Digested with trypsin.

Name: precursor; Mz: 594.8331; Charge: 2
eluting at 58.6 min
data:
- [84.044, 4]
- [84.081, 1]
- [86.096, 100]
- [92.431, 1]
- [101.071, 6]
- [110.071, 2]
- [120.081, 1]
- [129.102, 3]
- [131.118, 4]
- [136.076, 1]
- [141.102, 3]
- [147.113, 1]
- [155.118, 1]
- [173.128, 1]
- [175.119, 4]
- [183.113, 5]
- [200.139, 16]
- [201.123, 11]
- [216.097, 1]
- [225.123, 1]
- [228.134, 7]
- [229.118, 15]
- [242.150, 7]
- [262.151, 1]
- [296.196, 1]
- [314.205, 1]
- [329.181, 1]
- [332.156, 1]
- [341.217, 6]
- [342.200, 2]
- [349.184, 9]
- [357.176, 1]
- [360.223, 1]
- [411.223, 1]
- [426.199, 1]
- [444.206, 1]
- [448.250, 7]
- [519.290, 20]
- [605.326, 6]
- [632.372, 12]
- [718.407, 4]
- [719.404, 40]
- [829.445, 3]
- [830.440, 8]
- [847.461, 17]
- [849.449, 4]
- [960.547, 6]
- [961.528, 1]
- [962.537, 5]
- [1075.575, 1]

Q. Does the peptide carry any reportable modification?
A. The answer is no.

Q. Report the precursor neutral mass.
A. The value is 1187.652 Da, the product of (m/z − 1.00728) and 2.

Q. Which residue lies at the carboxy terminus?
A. Arginine, i.e. R.

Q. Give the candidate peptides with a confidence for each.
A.
1) LDIQSLAVSSR (very strong)

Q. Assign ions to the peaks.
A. 86.10 = imm. L/I, 719.40 = y7+, 519.29 = y5+, 847.46 = y8+, 229.12 = b2+, 632.37 = y6+, 201.12 = a2+, 349.18 = y3+, 830.44 = y8-NH3+, 242.15 = int(IQ), 448.25 = y4+, 960.55 = y9+, 101.07 = imm. Q, 84.04 = imm. Q-NH3, 175.12 = y1+, 829.45 = y8-H2O+, 342.20 = b3+, 357.18 = int(DIQ), 332.16 = y3-NH3+, 1075.58 = y10+, 329.18 = int(IQS), 314.21 = a3+, 216.10 = int(QS), 444.21 = int(DIQS), 262.15 = y2+

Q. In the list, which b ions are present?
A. b2 and b3.